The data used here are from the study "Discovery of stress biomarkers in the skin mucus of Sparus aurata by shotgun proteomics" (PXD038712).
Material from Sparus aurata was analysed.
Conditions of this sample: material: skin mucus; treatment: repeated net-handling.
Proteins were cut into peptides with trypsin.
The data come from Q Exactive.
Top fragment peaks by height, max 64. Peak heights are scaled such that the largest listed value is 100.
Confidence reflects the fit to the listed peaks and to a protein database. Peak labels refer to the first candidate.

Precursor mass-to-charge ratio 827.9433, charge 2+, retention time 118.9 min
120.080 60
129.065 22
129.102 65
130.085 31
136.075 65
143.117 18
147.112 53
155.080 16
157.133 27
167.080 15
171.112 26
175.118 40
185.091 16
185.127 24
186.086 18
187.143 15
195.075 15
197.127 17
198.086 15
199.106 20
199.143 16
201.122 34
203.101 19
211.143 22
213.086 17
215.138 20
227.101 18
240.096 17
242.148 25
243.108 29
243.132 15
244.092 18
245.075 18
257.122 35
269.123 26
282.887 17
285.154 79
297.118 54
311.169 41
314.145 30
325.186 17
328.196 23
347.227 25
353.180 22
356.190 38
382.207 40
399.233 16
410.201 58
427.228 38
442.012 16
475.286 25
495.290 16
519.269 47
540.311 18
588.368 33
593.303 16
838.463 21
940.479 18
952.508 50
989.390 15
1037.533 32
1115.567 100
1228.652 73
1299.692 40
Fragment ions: {"y1": 147.112, "y3": 347.227, "y4": 475.286, "y5": 588.368, "y7": 838.463, "y8": 952.508, "y9": 1115.567, "y10": 1228.652, "y11": 1299.692, "b2": 171.112, "b3": 285.154, "b4": 356.190, "b5": 427.228, "b6": 540.311, "y1-H2O": 129.102, "y1-NH3": 130.085, "b5-NH3": 410.201, "a2": 143.117, "a4": 328.196, "a5": 399.233, "internal AL-CO": 157.133, "internal AL": 185.127, "internal NA": 186.086, "internal SL": 201.122, "internal LQ": 242.148, "internal GNA": 243.108, "internal NAA": 257.122, "internal GNAA": 314.145, "Y immonium": 136.075}
Call: LGNAALYNSYLQSLK [99%]
Molecular formula: C75H119N19O23 | Matched intensity: 58% | Bond coverage: 11 of 14 | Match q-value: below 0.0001 | Organism: Sparus aurata | Neutral mass: 1653.872 Da | Order not shown by the fragments: L1-G2, S9-Y10, S13-L14